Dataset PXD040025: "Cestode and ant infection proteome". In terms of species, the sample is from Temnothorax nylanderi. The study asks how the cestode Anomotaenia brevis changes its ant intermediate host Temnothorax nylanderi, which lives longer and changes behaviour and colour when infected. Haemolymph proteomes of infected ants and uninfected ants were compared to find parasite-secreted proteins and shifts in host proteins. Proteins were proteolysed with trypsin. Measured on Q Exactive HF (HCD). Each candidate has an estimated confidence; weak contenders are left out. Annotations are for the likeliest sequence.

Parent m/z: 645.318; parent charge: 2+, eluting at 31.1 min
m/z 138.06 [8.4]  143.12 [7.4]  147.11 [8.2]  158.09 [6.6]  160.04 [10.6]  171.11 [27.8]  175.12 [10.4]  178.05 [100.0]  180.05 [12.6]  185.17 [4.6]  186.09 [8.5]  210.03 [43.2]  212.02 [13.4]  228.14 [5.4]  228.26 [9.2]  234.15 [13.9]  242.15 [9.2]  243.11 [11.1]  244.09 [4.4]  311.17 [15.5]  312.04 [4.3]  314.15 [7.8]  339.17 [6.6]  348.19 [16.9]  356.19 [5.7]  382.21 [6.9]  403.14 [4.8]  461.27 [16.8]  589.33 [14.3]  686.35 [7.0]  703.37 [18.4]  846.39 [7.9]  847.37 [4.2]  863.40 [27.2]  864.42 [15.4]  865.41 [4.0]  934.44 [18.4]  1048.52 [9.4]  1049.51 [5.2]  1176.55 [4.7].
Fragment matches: 147.11 [y1 +K]; 234.15 [y2 +S]; 348.19 [y3 +N]; 461.27 [y4 +L]; 589.33 [y6 +GA]; 703.37 [y7 +N]; 863.40 [y8 +C[Carbamidomethyl]]; 934.44 [y9 +A]; 1176.55 [y12 +GAN]; 171.11 [b2 +LG]; 242.15 [b3 +A]; 356.19 [b4 +N]; 686.35 [y7-NH3]; 846.39 [y8-NH3]; 339.17 [b4-NH3]; 143.12 [a2]; 243.11 [internal GAN]; 314.15 [internal GANA]; 403.14 [internal AC[Carbamidomethyl]NG]
Proposed peptides:
* LGANAC[Carbamidomethyl]NGALNSK, 99%
PTMs: carbamidomethylation on C6; Formula: C51H88N18O19S; Explained intensity: 44%; Bond coverage: 11 of 12; Precursor neutral mass: 1288.621 Da; Order not shown by the fragments: G8-A9